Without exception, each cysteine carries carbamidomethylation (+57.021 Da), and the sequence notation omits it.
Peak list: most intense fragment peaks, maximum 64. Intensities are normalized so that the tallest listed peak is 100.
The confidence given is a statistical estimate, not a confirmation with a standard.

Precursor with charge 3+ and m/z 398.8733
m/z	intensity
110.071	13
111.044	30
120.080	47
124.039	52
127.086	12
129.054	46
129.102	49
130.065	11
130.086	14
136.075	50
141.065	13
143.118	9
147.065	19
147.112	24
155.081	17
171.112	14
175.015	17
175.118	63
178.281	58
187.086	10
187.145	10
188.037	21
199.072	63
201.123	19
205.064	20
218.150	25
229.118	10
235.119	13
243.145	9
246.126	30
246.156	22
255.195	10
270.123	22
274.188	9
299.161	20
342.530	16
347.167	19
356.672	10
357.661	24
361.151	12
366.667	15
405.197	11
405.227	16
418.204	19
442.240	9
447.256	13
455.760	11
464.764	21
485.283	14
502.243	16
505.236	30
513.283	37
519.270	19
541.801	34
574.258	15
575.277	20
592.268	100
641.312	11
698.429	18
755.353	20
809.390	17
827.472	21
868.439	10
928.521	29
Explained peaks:
* 175.118 = y1+
* 136.075 = Imm-Y
* 519.270 = y4+
* 405.227 = y3+
* 502.243 = y4-NH3+
* 127.086 = b2-NH3++
* 274.188 = y2+
* 442.240 = b4+
Candidates, best first:
1) LRDGAYNMVR (confidence 0.99)
Modified residues: none | Chemical formula: C50H83N17O15S | Error: +0.5 ppm | Explained intensity: 13% | Taxon: Homo sapiens | Measured neutral mass: 1193.598 Da | Residues the ladder does not order: L1-G4, A5-Y6

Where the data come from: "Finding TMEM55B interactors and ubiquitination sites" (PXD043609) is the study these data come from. Biological source: Homo sapiens. The study asks how the lysosomal protein TMEM55B coordinates cellular responses to oxidative stress. GFP-tagged TMEM55B (wild type or the PPXY-motif mutant P66A) was immunoprecipitated from U2OS cells treated with or without sodium arsenite, and the interactors and ubiquitination sites of TMEM55B were identified by mass spectrometry. Proteolysis: trypsin. Tandem mass spectra were obtained on Orbitrap Fusion Lumos by means of HCD fragmentation.